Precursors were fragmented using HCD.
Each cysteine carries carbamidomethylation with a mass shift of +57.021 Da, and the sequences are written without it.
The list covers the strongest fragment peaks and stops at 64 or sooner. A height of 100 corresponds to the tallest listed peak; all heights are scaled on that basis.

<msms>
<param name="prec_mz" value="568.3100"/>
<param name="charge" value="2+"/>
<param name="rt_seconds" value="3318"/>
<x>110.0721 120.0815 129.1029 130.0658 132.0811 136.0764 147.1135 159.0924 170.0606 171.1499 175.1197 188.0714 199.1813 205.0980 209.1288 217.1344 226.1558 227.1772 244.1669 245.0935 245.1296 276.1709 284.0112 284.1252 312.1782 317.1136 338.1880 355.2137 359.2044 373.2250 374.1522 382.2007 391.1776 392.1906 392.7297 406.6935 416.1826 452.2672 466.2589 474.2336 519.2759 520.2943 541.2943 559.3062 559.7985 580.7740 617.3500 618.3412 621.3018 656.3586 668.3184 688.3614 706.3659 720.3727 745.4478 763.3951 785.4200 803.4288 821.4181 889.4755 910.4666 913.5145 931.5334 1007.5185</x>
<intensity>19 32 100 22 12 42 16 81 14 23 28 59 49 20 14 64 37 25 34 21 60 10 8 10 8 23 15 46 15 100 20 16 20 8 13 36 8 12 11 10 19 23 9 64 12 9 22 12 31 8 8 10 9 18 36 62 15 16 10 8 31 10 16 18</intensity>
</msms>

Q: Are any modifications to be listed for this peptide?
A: None to report.

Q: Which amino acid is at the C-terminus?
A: Tryptophan, written W.

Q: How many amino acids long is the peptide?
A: Number of residues: 8.

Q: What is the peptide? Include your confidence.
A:
* KPFPFKWW - firm, 99%

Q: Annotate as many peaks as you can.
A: 205.10: y_1, 391.18: y_2, 519.28: y_3, 763.40: y_5, 382.20: y_5²⁺, 910.47: y_6, 1007.52: y_7, 226.16: b_2, 373.23: b_3, 617.35: b_5, 745.45: b_6, 931.53: b_7, 466.26: b_7²⁺, 209.13: b_2-NH3, 355.21: b_3-H2O, 452.27: b_4-H2O, 913.51: b_7-H2O, 559.31: prec-H2O²⁺, 559.80: prec-NH3²⁺, 217.13: internal-PF-CO, 245.13: internal-PF, 276.17: internal-FK, 520.29: internal-FPFK, 803.43: internal-PFPFKW, 120.08: immonium F, 159.09: immonium W